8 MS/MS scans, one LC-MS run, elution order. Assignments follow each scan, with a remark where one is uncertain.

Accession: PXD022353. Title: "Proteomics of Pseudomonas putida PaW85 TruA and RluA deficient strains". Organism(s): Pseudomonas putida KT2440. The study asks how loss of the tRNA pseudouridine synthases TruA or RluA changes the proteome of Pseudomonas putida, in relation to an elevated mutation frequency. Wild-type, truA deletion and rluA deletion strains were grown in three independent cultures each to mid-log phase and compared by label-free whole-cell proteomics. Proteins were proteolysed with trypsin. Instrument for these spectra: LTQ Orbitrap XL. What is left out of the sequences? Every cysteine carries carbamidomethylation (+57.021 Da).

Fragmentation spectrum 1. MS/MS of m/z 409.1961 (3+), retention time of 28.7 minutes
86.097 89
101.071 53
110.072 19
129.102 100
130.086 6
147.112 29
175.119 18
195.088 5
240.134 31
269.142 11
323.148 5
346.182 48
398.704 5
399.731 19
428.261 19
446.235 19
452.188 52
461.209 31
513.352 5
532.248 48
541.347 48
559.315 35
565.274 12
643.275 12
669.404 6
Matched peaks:
y1+ +R 175.119
y3+ +GN 346.182
y4+ +D 461.209
y5+ +A 532.248
b2+ +GH 195.088
b3+ +Q 323.148
b4+ +E 452.188
b5+ +I 565.274
y6-NH3+ 643.275
Imm-L/I 86.097
Imm-Q 101.071
Imm-H 110.072
Best candidate: GHQEIQADGNR at M+1 - 99%

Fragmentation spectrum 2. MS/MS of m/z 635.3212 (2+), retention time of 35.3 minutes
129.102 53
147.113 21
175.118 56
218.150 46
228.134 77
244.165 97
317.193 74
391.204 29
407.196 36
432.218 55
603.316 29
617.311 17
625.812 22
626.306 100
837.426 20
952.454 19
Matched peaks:
y1+ +R 175.118
y3+ +AA 317.193
y4+ +D 432.218
b8+ 837.426
b9+ +D 952.454
prec-H2O++ 625.812
prec-NH3++ 626.306
Best candidate: RGNPTPVDDAAR at M+1 - 80%

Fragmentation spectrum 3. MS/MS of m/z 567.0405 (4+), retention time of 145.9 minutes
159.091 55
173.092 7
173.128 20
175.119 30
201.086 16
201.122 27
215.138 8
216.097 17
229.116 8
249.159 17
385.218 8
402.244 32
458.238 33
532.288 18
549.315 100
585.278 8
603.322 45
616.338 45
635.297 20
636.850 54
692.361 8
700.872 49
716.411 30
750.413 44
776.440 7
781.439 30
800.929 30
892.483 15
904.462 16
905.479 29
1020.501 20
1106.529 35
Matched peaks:
y3+ +HTK 385.218
y4+ +F 532.288
y5+ +A 603.322
y6+ +L 716.411
y8+ +GM 904.462
y10+ +SD 1106.529
y11++ +Y 635.297
Best candidate: LKAEPGASGALYSDGMLAFHTK at M+1 - 90%

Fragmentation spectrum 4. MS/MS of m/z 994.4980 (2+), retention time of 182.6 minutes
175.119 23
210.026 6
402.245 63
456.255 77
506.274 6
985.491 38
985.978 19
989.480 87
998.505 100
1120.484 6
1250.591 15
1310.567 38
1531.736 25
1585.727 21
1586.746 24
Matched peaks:
y1+ +R 175.119
y3+ +LN 402.245
y8+ 989.480
y12+ 1531.736
b4+ 456.255
b8+ 998.505
b13+ 1585.727
Best candidate: ARIDQWIDWQASDLNR at M+1 - 85%

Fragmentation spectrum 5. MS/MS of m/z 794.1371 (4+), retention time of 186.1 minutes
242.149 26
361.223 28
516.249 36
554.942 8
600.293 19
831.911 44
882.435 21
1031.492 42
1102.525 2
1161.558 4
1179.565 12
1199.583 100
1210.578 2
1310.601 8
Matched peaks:
y11+ 1210.578
y15++ 831.911
y15+++ 554.942
y16++ +T 882.435
b12+ 1179.565
b13+ +M 1310.601
b12-H2O+ 1161.558
Best candidate: ADILVEHGAADSMVTPQQVEAFKAEMDAAK at M+1 - 60%

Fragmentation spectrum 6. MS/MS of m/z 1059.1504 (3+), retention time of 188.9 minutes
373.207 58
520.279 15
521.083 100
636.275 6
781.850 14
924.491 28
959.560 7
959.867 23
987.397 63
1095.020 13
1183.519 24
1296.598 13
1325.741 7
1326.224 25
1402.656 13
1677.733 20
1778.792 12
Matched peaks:
y3+ +PEK 373.207
y4+ +F 520.279
y8+ 924.491
y12+ 1402.656
y13++ +C 781.850
y14+ +N[+0.9840] 1677.733
y15+ +T 1778.792
y19++ 1095.020
b5+ 636.275
b8+ +YGM 987.397
b10+ +PV 1183.519
b11+ +L 1296.598
Best candidate: SYFHTYGMPVLTTN[+0.9840]CSNNYGPLHFPEK - 80%

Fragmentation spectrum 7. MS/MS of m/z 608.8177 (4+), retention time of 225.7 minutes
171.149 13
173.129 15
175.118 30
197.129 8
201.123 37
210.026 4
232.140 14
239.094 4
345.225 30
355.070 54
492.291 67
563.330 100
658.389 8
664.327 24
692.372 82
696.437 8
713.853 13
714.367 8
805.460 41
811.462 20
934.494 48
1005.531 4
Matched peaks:
y1+ +R 175.118
y2+ +G 232.140
y3+ +I 345.225
y4+ +F 492.291
y5+ +A 563.330
y6+ +E 692.372
y7+ +L 805.460
y8+ +E 934.494
y9+ +A 1005.531
b6+ 696.437
b7+ +D 811.462
b12++ 664.327
b13++ +V 713.853
a2+ 171.149
Best candidate: VVDRLLDEESGNVAELEAFIGR at M+1 - 99%

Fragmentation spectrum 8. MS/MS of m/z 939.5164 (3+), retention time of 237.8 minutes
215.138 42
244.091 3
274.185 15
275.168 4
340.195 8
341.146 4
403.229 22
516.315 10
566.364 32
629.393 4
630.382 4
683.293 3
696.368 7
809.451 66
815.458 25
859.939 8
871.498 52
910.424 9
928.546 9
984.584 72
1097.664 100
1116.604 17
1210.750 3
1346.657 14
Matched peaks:
y2+ +VR 274.185
y3+ +E 403.229
y4+ +L 516.315
y5+ +L 629.393
y7+ +NQ 871.498
y8+ +I 984.584
y9+ +I 1097.664
y10+ +I 1210.750
b2+ +NE 244.091
b3+ +P 341.146
b6+ +NKL 696.368
b7+ +L 809.451
b15++ 859.939
int(PNK) 340.195
int(PNKLL) 566.364
Best candidate: NEPNKLLPENLNDNIIINQLLEVR at M+1 - 99%